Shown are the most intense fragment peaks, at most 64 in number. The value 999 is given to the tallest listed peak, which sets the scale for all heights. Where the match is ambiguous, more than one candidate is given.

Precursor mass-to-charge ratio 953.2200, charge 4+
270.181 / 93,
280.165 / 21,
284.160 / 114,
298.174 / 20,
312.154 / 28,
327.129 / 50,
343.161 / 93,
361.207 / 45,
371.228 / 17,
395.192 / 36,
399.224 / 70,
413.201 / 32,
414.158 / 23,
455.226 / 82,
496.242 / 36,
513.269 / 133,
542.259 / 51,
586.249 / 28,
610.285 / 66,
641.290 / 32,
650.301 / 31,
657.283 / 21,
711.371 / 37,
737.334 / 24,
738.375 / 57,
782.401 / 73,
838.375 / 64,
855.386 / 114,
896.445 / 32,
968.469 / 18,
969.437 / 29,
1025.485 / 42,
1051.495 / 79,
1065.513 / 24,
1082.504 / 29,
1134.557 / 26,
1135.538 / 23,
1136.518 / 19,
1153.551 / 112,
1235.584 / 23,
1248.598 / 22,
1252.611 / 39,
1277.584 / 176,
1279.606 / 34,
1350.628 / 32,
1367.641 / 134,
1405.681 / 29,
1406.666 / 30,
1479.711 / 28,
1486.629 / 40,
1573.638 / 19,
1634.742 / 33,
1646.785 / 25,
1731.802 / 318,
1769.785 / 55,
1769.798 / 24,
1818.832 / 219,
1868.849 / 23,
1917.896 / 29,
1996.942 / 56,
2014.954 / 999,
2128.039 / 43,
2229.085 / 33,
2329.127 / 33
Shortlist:
#1 AVVENPTANEQVDLTTIPVSPGGDKPEGGVTSSSDDVK - 99%
PTMs: none
Formula: C160H261N43O64
Calculated mass: 3808.8491 Da
Error: +0.5 ppm
Bond coverage: 24 of 37
Protein: Eukaryotic translation initiation factor 4E-1 (BJF96_g1116, A0A2J8D216)
Position in protein: 2-39
Organism: Verticillium dahliae
Stretches of unproven order: A1-V3, P6-T7, L14-T15, G22-D24, P26-E27, G28-V30, S33-D35, D36-K38
Interpreted peaks: {"y21": 2014.954, "y18": 1731.802, "y19": 1818.832, "y13": 1277.584, "b13": 1367.641, "b5": 513.269, "int PVS": 284.160, "b11": 1153.551, "b3": 270.181, "int VEN": 343.161, "int PGGDK": 455.226, "y11": 1051.495, "b8": 782.401, "b4": 399.224, "y8": 838.375, "y21-H2O": 1996.942, "int PGGD": 327.129, "y3": 361.207, "y22": 2128.039, "b10": 1025.485, "b12": 1252.611, "b7": 711.371, "b5-NH3": 496.242, "y26++": 1279.606, "y17": 1634.742, "y23": 2229.085, "b9": 896.445, "int PTANEQ": 641.290, "b13-NH3": 1350.628, "y6": 650.301, "y14": 1405.681, "y20": 1917.896, "y7": 737.334, "b12-NH3": 1235.584, "b11-H2O": 1135.538, "b11-NH3": 1136.518, "a4": 371.228}

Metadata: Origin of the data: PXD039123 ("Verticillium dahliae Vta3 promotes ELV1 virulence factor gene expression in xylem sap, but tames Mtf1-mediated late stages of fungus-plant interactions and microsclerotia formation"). Biological source: Verticillium dahliae JR2. Conditions of this sample: strain: JR2; material: mycelium; medium: potato dextrose medium; time: 5 days growth; extract: GFP-Trap pull-down eluate. The digest was prepared with trypsin. The instrument in this experiment was Q Exactive HF. Charge deconvolution was applied to those fragments whose charge was readable.